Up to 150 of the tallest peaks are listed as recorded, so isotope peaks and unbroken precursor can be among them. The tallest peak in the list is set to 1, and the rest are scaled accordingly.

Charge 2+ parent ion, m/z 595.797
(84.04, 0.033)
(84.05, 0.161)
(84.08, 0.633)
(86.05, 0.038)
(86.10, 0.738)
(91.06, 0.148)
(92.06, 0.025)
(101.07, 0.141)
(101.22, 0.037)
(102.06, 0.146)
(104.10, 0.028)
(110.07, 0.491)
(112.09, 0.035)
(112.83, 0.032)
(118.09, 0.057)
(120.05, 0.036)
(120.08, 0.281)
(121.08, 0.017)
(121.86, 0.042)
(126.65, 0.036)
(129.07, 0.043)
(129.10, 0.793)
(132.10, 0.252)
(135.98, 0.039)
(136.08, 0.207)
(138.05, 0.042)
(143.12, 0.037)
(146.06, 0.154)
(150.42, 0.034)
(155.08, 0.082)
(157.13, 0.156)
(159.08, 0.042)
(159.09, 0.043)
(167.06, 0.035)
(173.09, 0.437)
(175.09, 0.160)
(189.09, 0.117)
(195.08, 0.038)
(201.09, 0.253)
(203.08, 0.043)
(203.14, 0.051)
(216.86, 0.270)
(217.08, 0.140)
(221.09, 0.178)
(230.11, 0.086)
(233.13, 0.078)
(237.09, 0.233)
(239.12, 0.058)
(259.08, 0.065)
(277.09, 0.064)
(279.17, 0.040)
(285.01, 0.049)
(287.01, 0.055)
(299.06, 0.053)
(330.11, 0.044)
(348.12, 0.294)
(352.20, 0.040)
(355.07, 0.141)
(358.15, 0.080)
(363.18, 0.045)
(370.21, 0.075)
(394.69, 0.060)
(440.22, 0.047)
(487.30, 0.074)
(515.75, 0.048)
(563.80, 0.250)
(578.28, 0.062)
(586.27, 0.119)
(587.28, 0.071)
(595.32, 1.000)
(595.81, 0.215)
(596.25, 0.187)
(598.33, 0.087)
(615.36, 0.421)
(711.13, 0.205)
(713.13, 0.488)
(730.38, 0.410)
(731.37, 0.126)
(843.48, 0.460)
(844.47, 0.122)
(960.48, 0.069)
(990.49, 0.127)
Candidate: AEM(ox)LDQRQAI, probability 0.99
Molecular formula: C48H83N15O18S | Monoisotopic mass: 1189.5761 Da | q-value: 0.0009 | Protein match: E3 ubiquitin-protein ligase BRE1A (RNF20, Q5VTR2) | Location: 59-68 | Taxon: Homo sapiens | Measured neutral mass: 1189.579 Da | Order not fixed by the main ion series: A1-E2, R7-Q8
Fragment ions:
84.05	Imm-E-H2O
86.10	Imm-L/I
101.07	Imm-Q
102.06	Imm-E
112.09	Imm-R-NH3
132.10	y1
173.09	a2
201.09	b2
203.14	y2
330.11	b3-H2O
348.12	b3
487.30	y4
563.80	p-CH4SO++
598.33	y5-NH3
615.36	y5
730.38	y6
843.48	y7

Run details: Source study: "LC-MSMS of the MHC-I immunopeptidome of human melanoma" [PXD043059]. The analysed material came from Homo sapiens. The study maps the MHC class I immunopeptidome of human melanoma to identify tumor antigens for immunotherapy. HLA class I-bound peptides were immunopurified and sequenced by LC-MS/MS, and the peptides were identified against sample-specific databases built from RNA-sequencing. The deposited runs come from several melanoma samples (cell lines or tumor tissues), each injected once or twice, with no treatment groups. The sample: extract: MHC class I immunoprecipitated peptides. No protease was used to prepare these peptides. These spectra were measured on orbitrap.